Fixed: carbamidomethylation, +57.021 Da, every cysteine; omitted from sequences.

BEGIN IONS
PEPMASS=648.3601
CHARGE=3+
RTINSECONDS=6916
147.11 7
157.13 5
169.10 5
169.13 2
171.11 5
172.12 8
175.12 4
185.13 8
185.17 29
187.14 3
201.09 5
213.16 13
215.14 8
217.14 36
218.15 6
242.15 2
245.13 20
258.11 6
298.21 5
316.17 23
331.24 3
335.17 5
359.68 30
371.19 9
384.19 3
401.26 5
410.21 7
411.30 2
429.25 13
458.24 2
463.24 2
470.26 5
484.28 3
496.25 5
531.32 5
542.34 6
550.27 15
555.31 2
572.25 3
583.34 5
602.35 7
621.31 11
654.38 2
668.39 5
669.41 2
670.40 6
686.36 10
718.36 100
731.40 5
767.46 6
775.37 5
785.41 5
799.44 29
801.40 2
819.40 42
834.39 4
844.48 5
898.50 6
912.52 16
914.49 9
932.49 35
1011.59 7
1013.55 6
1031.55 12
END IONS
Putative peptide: MLALLGAELVLTPASQGMK
Assignment confidence: 99%
Modified residues: none | Elemental formula: C86H151N21O25S2 | Monoisotopic mass: 1942.0631 Da | Intensity explained: 82% | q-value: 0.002 | Measured neutral mass: 1942.058 Da
Fragment ions:
147.11  y1
335.17  y3
463.24  y4
550.27  y5
621.31  y6
718.36  y7
359.68  y7++
819.40  y8
410.21  y8++
932.49  y9
1031.55  y10
245.13  b2
316.17  b3
429.25  b4
542.34  b5
670.40  b7
799.44  b8
912.52  b9
1011.59  b10
458.24  y9-NH3++
1013.55  y10-H2O
217.14  a2
401.26  a4
157.13  int LA-CO
169.10  int PA
171.11  int LG
185.13  int LA
185.17  int LV-CO
187.14  int LT-CO
201.09  int AE
213.16  int LV
215.14  int LT
242.15  int LGA
258.11  int GAE
298.21  int LAL
371.19  int LGAE
384.19  int PASQ
411.30  int LALL
572.25  int PASQGM

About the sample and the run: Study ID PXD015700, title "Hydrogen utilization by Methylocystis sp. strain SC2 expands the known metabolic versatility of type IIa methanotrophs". The specimen is from Methylocystis hydrogenophila. Conditions of this sample: strain: SC2; material: cells. Proteins were digested with trypsin. Data were collected on Q Exactive.